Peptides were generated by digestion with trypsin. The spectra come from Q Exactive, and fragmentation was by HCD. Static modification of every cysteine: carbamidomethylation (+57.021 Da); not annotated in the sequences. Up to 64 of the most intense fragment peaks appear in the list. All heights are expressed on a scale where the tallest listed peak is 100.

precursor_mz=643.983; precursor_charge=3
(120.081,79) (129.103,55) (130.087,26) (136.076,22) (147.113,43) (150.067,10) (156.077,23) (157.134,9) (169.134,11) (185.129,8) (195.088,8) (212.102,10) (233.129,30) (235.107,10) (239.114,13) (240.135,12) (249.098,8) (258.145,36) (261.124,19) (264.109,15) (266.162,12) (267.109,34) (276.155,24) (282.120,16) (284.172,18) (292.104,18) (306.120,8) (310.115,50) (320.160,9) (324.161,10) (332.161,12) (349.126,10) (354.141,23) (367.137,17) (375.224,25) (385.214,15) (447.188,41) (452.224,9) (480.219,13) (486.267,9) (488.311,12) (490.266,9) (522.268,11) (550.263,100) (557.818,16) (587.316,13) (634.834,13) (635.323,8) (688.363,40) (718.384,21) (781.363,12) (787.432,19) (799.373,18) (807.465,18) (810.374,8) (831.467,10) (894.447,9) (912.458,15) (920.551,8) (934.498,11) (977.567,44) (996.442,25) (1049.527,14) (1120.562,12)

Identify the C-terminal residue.
That is lysine (K).

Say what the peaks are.
mz,ion
120.081,imm(F)
129.103,y1-H2O
130.087,y1-NH3
136.076,imm(Y)
147.113,y1
233.129,internal-PY-CO
235.107,internal-YA
239.114,a2
249.098,b2-H2O
261.124,internal-PY
266.162,y2-H2O
267.109,b2
284.172,y2
324.161,b6^2+
332.161,internal-PYA
354.141,b3
447.188,internal-PYAD
486.267,y4
522.268,a5
550.263,b5
587.316,y5
688.363,y6
787.432,y7
810.374,b7
934.498,y8
996.442,b9
1049.527,y9
1120.562,y10

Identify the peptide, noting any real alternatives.
HESPVPYADFVTTTTHK (0.99)

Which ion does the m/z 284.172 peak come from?
What appears at m/z 284.172 is y2, namely the last 2 residues (HK), charge 1+.